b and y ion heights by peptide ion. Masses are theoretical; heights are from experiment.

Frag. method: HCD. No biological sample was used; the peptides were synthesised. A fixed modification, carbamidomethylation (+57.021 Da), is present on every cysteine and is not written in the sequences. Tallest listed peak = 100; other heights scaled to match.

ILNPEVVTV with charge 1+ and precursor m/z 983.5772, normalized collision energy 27
<peaks>
#1 (227.175 7%) b2+
#2 (341.218 31%) b3+
#3 (567.314 36%) b5+
#4 (643.366 86%) y6+
#5 (666.382 100%) b6+
#6 (757.409 14%) y7+
#7 (765.451 81%) b7+
#8 (866.498 23%) b8+
</peaks>

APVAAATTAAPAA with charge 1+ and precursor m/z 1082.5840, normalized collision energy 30
<peaks>
#1 (258.145 34%) y3+
#2 (268.166 43%) b3+
#3 (329.182 14%) y4+
#4 (339.203 100%) b4+
#5 (410.240 99%) b5+
#6 (481.277 84%) b6+
#7 (582.325 23%) b7+
#8 (683.372 31%) b8+
#9 (754.409 43%) b9+
#10 (825.446 21%) b10+
</peaks>

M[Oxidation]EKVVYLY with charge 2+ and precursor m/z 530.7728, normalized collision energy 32
<peaks>
#1 (182.081 100%) y1+
#2 (277.085 9%) b2+
#3 (295.165 31%) y2+
#4 (383.694 4%) b6++
#5 (405.180 8%) b3+
#6 (504.249 24%) b4+
#7 (603.317 44%) b5+
#8 (766.380 94%) b6+
#9 (879.464 18%) b7+
</peaks>

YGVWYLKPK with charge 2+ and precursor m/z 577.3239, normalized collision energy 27
<peaks>
#1 (147.113 4%) y1+
#2 (221.092 46%) b2+
#3 (244.166 36%) y2+
#4 (320.160 26%) b3+
#5 (372.261 19%) y3+
#6 (417.747 14%) y6++
#7 (467.281 28%) y7++
#8 (485.345 21%) y4+
#9 (495.792 22%) y8++
#10 (506.240 15%) b4+
#11 (648.408 61%) y5+
#12 (669.303 9%) b5+
#13 (782.387 9%) b6+
#14 (834.487 100%) y6+
#15 (910.482 3%) b7+
#16 (933.556 11%) y7+
#17 (990.577 19%) y8+
</peaks>

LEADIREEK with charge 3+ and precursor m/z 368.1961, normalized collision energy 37
<peaks>
#1 (147.113 62%) y1+
#2 (243.134 31%) b2+
#3 (276.155 20%) y2+
#4 (281.153 3%) y4++
#5 (337.695 66%) y5++
#6 (395.209 9%) y6++
#7 (405.198 10%) y3+
#8 (429.198 2%) b4+
#9 (430.727 10%) y7++
#10 (561.299 49%) y4+
#11 (674.383 100%) y5+
#12 (789.410 58%) y6+
#13 (860.447 15%) y7+
</peaks>

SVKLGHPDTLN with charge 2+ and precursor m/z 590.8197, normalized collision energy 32
<peaks>
#1 (133.061 100%) y1+
#2 (187.108 37%) b2+
#3 (246.145 29%) y2+
#4 (417.727 33%) b8++
#5 (428.287 22%) b4+
#6 (468.251 37%) b9++
#7 (497.769 31%) y9++
#8 (524.793 18%) b10++
#9 (559.272 68%) y5+
#10 (622.367 66%) b6+
#11 (696.331 10%) y6+
#12 (753.353 25%) y7+
#13 (834.447 18%) b8+
#14 (866.437 35%) y8+
#15 (935.495 16%) b9+
#16 (994.532 51%) y9+
#17 (1048.579 21%) b10+
</peaks>